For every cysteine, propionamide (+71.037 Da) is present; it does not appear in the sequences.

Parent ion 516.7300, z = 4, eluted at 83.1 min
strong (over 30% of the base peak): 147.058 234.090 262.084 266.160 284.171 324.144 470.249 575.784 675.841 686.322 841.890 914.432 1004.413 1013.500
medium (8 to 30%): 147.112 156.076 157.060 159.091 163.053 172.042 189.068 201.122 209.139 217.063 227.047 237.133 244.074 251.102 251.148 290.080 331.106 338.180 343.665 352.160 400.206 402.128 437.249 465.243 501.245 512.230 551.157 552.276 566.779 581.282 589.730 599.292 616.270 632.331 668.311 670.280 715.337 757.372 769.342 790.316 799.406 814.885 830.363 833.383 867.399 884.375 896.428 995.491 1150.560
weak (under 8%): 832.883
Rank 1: SCCDYSLHVDISEWHK (99%)
Chemical formula: C89H130N24O29S2; Calculated mass: 2062.8877 Da; Matched intensity: 70%; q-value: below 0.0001; Source protein: Dihydropyrimidinase-related protein 2 (DPYSL2, Q16555); Location: 131-146; Species: Homo sapiens; Order taken from the database: S1-C2, S6-L7
Peak identities: a2 = 234.090, y5 = 686.322, y7 = 914.432, b2 = 262.084, y2 = 284.171, y8 = 1013.500, y3 = 470.249, y9^2 = 575.784, int WH = 324.144, y2-H2O = 266.160, y11^2 = 675.841, y12^2 = 757.372, int YS = 251.102, immonium W = 159.091, y4 = 599.292, y6 = 799.406, y13^2 = 814.885, y9 = 1150.560, int HVD = 352.160, int SLH = 338.180, int CD = 290.080, int HV = 237.133, int LHVD = 465.243, int HV-CO = 209.139, y4-H2O = 581.282, y1 = 147.112, int LH = 251.148, b4 = 551.157, b2-H2O = 244.074, y5-H2O = 668.311, y7-H2O = 896.428, y9-H2O^2 = 566.779, y5^2 = 343.665, int SLHV = 437.249, precursor-H2O^4 = 512.230, y8-H2O = 995.491, int YSLH = 501.245, y6^2 = 400.206, int SL = 201.122

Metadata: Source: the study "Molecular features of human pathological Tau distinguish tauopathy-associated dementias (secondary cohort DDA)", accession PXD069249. The sample material stems from Homo sapiens. The sample: material: brain tissue, Brodmann area 39; extract: sarkosyl-insoluble fraction; clinical group: progressive supranuclear palsy. Enzyme used for proteolysis: trypsin. Instrument used: Q Exactive HF. Fragmentation used: HCD.